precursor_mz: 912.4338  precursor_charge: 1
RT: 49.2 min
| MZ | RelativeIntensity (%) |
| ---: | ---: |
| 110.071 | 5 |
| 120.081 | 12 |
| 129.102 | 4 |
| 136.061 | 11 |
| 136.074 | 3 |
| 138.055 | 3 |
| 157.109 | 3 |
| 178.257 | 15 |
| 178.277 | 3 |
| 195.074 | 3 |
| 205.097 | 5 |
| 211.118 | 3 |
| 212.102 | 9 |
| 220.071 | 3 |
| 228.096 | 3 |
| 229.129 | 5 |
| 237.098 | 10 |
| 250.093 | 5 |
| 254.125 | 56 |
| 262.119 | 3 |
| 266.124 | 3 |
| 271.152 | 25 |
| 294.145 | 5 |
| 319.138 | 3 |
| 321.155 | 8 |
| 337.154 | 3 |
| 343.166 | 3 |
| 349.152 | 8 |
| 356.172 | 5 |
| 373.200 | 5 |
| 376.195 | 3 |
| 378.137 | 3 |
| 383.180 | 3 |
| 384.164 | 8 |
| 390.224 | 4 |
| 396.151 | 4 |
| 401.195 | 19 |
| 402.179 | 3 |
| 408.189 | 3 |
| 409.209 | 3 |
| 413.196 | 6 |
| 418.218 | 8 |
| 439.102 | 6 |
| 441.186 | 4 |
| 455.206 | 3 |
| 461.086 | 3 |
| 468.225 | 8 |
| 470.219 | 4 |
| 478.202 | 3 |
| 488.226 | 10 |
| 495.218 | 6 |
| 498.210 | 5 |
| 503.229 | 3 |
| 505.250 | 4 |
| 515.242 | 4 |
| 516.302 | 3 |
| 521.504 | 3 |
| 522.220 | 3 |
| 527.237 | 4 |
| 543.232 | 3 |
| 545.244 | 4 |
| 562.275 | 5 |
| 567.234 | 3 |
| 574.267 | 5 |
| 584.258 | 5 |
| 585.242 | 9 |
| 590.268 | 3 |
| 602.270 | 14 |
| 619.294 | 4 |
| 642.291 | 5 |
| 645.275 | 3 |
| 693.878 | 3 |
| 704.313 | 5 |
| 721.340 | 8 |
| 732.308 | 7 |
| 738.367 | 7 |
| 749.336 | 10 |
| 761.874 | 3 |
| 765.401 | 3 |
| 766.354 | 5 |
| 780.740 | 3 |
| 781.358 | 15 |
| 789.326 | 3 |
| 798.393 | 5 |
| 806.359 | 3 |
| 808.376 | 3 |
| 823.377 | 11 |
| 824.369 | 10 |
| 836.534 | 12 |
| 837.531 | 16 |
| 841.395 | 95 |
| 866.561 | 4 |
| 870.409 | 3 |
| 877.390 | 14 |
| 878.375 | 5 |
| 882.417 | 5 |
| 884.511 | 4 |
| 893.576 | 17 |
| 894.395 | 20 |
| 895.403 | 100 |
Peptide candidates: {"NRFSGGFGA": "very high"}
Modified residues: none
Monoisotopic mass: 911.4250 Da
Matched intensity: 33%
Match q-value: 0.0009
Measured neutral mass: 911.427 Da
Order not fixed by the main ion series: none
Fragment ions: 294.145 (y3), 408.189 (y5), 495.218 (y6), 642.291 (y7), 798.393 (y8), 271.152 (b2), 418.218 (b3), 505.250 (b4), 562.275 (b5), 619.294 (b6), 766.354 (b7), 823.377 (b8), 781.358 (y8-NH3), 488.226 (b4-NH3), 545.244 (b5-NH3), 602.270 (b6-NH3), 749.336 (b7-NH3), 806.359 (b8-NH3), 390.224 (a3), 738.367 (a7), 895.403 (precursor-NH3), 262.119 (GGF internal), 319.138 (GGFG internal), 349.152 (FSGG internal), 120.081 (immonium F)

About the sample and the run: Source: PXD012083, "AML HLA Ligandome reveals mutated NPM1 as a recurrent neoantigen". The sample was taken from Homo sapiens. The sample: clinical group: acute myeloid leukemia; extract: HLA-bound peptides (immunoprecipitation). The analysis was done without digesting the sample with a protease. Precursors were fragmented using HCD.